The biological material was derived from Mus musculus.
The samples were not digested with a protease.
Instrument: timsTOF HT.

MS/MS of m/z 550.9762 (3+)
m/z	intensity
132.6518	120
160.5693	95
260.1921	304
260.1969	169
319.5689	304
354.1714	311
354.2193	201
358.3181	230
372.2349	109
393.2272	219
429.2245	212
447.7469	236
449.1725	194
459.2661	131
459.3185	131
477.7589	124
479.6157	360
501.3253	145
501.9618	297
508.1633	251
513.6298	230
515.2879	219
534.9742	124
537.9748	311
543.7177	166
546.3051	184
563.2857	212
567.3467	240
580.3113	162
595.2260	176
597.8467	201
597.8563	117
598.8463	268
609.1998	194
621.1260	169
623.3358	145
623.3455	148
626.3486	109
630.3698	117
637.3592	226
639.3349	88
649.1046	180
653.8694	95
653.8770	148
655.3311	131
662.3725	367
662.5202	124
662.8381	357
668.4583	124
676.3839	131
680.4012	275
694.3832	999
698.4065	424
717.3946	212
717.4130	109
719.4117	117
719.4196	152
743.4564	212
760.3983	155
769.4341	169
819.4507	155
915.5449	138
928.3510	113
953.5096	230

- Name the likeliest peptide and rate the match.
  [Acetyl]-ATLEKLMKAFESLK
Certainty: 0.99

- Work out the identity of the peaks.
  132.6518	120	unassigned
160.5693	95	unassigned
260.1921	304	unassigned
260.1969	169	y2
319.5689	304	unassigned
354.1714	311	unassigned
354.2193	201	unassigned
358.3181	230	unassigned
372.2349	109	unassigned
393.2272	219	unassigned
429.2245	212	unassigned
447.7469	236	unassigned
449.1725	194	unassigned
459.2661	131	unassigned
459.3185	131	unassigned
477.7589	124	unassigned
479.6157	360	unassigned
501.3253	145	unassigned
501.9618	297	unassigned
508.1633	251	unassigned
513.6298	230	unassigned
515.2879	219	unassigned
534.9742	124	unassigned
537.9748	311	unassigned
543.7177	166	unassigned
546.3051	184	unassigned
563.2857	212	unassigned
567.3467	240	unassigned
580.3113	162	unassigned
595.2260	176	unassigned
597.8467	201	y10++
597.8563	117	unassigned
598.8463	268	unassigned
609.1998	194	unassigned
621.1260	169	unassigned
623.3358	145	y5
623.3455	148	unassigned
626.3486	109	unassigned
630.3698	117	unassigned
637.3592	226	unassigned
639.3349	88	unassigned
649.1046	180	unassigned
653.8694	95	unassigned
653.8770	148	unassigned
655.3311	131	unassigned
662.3725	367	y11++
662.5202	124	unassigned
662.8381	357	unassigned
668.4583	124	unassigned
676.3839	131	unassigned
680.4012	275	b6-H2O
694.3832	999	y6
698.4065	424	b6
717.3946	212	unassigned
717.4130	109	unassigned
719.4117	117	unassigned
719.4196	152	unassigned
743.4564	212	unassigned
760.3983	155	unassigned
769.4341	169	y13++
819.4507	155	unassigned
915.5449	138	unassigned
928.3510	113	unassigned
953.5096	230	y8

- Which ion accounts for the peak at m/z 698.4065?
  Peak m/z 698.4065 -> b6: the first 6 residues (ATLEKL), charge 1+.

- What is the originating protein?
  Huntingtin (Htt, P42859), residues 2 to 15.

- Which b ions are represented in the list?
  b6.

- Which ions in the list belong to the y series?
  y2, y5, y6, y8, y10, y11 and y13.